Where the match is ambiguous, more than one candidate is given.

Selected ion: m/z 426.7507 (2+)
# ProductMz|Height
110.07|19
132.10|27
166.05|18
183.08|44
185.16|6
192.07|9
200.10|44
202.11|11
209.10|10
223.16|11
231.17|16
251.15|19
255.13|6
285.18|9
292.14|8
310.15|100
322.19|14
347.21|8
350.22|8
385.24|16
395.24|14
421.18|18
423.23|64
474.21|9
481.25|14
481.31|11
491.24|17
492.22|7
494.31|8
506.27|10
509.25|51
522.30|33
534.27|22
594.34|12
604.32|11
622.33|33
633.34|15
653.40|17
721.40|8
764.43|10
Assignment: AQTAHIVL
Estimated probability: 99%
Elemental formula: C38H65N11O11
Mass error: +0.4 ppm
Share of listed intensity explained: 74%
Backbone bonds with an ion: 5 of 7
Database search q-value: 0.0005
Source protein: Carbamoyl-phosphate synthase [ammonia], mitochondrial (CPS1, P31327)
Protein's organism: Homo sapiens
Observed mass: 851.487 Da
Order not shown by the fragments: A1-Q2, T3-A4
Interpreted peaks:
immonium H 110.07
y1 132.10
b2-NH3 183.08
b2 200.10
int AH 209.10
int HI-CO 223.16
y2 231.17
int HI 251.15
b5^2 255.13
int TAH-H2O 292.14
int TAH 310.15
int AHI 322.19
int HIV 350.22
int TAHI 423.23
a5 481.25
y4 481.31
b5-H2O 491.24
b5-NH3 492.22
b5 509.25
a6 594.34
b6-H2O 604.32
b6 622.33
y6 653.40
b7 721.40
y7-NH3 764.43

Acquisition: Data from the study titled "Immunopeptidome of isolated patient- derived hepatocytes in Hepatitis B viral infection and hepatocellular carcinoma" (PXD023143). The origin of the sample is Homo sapiens. Experimental condition: extract: HLA-I bound peptides (immunoprecipitation). Enzyme field: none; sample not digested. MS2 spectra: HCD, acquired on Orbitrap Fusion Lumos.